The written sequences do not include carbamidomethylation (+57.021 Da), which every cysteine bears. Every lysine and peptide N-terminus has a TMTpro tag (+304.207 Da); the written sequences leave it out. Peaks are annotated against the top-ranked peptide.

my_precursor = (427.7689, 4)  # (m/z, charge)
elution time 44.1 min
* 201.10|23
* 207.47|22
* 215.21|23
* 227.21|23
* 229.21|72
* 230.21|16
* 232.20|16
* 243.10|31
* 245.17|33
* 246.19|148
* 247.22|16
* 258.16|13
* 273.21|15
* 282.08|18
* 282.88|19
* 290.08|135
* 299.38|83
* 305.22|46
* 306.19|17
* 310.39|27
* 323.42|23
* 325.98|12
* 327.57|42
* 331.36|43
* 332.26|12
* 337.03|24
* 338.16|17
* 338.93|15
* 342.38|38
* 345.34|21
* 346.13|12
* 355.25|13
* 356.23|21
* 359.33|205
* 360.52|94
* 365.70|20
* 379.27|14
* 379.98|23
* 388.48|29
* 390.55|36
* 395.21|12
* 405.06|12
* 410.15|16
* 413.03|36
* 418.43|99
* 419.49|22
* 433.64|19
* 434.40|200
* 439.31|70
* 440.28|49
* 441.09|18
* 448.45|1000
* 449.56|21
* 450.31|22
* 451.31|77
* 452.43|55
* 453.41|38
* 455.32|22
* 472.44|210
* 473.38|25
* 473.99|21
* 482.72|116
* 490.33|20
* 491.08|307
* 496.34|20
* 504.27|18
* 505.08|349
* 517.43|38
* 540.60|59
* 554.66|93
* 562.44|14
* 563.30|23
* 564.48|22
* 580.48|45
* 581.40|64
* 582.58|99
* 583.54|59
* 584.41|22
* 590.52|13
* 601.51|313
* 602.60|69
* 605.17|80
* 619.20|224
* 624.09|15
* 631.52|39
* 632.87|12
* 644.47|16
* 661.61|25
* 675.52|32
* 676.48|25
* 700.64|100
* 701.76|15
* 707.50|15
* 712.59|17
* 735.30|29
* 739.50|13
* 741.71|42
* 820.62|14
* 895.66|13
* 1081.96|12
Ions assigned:
y2: 246.19
y3: 359.33
y4: 472.44
y5: 601.51
y6: 700.64
b1: 418.43
b3: 661.61
b5(2+): 448.45
b6(2+): 505.08
b7(2+): 554.66
b8(2+): 619.20
b9(2+): 675.52
y2-17: 229.21
b10-18(3+) or b10-17(3+): 482.72
b1 13C: 419.49
y4 13C: 473.38
y6 13C: 701.76
Possible sequences:
- LSRPHLVELLAR	99%
Modifications: only the fixed ones; Elemental formula: C71[13C]7H135N21[15N]2O19; Calculated monoisotopic mass: 1707.0480 Da; Precursor mass error: -0.9 ppm; Bonds covered: 8 of 11; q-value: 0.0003; Protein match: Capping protein-inhibiting regulator of actin dynamics (Cracd, Q5PR69); Organism: Mus musculus; Observed mass: 1707.046 Da; Order taken from the database: S2-R3, P4-H5, A11-R12

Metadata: Taxonomy: Mus musculus. Sample conditions: material: cerebellum; tmt mix: wild type and Fmr1 knockout. Digested with trypsin. The spectra come from Orbitrap Eclipse, and fragmentation was by HCD. Fragment m/z values are accurate only to about 0.5.